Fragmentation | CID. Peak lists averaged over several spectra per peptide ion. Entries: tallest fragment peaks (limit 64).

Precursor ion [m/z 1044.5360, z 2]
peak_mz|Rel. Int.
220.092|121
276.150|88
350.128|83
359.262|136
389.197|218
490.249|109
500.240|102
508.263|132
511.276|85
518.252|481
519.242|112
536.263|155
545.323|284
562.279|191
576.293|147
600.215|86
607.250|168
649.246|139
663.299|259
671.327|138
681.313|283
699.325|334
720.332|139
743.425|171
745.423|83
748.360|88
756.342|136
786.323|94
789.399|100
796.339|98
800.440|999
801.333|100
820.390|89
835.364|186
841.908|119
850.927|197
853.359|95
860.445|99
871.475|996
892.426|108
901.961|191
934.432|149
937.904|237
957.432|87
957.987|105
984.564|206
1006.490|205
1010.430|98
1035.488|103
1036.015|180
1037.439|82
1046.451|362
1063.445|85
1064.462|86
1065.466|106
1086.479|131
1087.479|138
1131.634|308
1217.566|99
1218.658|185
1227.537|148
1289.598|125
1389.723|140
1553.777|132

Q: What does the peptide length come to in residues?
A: 20 residues in total.

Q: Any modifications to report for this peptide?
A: Modifications to report: none.

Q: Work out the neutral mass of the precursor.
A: Subtract 1.00728 from the m/z and multiply the result by 2: 2087.057 Da.

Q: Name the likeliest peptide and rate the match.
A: SSITFYGNSFIAGPTGEIVK 0.99

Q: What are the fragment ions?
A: {"y(3)": 359.26, "b(4)": 389.20, "a(5)": 508.26, "b(5)-H2O": 518.25, "b(5)": 536.26, "y(5)": 545.32, "a(6)": 671.33, "b(6)-H2O": 681.31, "b(6)": 699.33, "y(7)": 743.43, "b(7)": 756.34, "y(8)": 800.44, "y(16)-NH3(2+)": 841.91, "b(8)-NH3": 853.36, "y(9)": 871.48, "y(17)-NH3(2+)": 892.43, "b(9)": 957.43, "y(10)": 984.56, "precursor-NH3(2+)": 1036.02, "b(10)-H2O": 1086.48, "b(10)-NH3": 1087.48, "y(11)": 1131.63, "b(11)": 1217.57, "y(12)": 1218.66, "y(14)": 1389.72}

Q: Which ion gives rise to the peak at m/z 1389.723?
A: The ion at m/z 1389.723 is y(14), corresponding to the last 14 residues (GNSFIAGPTGEIVK), charge 1+.

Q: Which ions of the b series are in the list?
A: b4, b5, b6, b7, b9 and b11.

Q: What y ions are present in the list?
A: y3, y5, y7, y8, y9, y10, y11, y12 and y14.